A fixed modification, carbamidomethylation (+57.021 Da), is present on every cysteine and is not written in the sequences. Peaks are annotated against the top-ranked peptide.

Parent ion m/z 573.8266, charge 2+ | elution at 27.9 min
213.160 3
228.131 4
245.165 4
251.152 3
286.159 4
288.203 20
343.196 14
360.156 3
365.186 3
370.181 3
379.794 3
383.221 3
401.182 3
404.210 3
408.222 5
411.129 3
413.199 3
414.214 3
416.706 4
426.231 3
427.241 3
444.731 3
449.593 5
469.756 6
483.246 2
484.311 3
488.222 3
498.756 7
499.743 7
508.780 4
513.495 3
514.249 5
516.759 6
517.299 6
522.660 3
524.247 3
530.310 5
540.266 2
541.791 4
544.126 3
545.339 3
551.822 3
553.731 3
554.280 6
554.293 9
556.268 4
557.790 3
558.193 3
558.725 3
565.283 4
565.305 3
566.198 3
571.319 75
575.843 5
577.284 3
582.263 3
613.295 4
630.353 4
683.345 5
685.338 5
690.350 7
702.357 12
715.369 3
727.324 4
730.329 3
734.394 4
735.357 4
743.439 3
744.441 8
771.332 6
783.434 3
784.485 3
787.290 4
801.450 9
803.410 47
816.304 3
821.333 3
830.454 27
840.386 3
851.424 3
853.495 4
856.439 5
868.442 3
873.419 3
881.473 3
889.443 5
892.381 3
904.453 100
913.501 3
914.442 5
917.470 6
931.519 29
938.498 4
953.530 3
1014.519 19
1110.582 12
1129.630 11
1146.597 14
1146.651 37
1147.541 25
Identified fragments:
* 288.203 = y2
* 404.210 = b4
* 517.299 = b5
* 530.310 = y9++
* 630.353 = y5
* 743.439 = y6
* 913.501 = y8-H2O
* 931.519 = y8
* 1146.651 = parent
What it could be:
* SKTSINDLLR (prob. 0.90)
Chemical formula: C48H87N15O17 | Protein: 2,3,4,5-tetrahydropyridine-2,6-dicarboxylate N-succinyltransferase (dapD, Q9ABE7) | Species: Caulobacter vibrioides
Looks chimeric with: IQTTMPADLR [z=2] - b3 343.196, y5 571.319, y6 702.357, y7 803.410, y8 904.453

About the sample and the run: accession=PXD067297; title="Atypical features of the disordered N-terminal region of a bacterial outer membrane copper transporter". Derived from Caulobacter vibrioides NA1000. Digestion was done with trypsin. The data come from timsTOF Pro.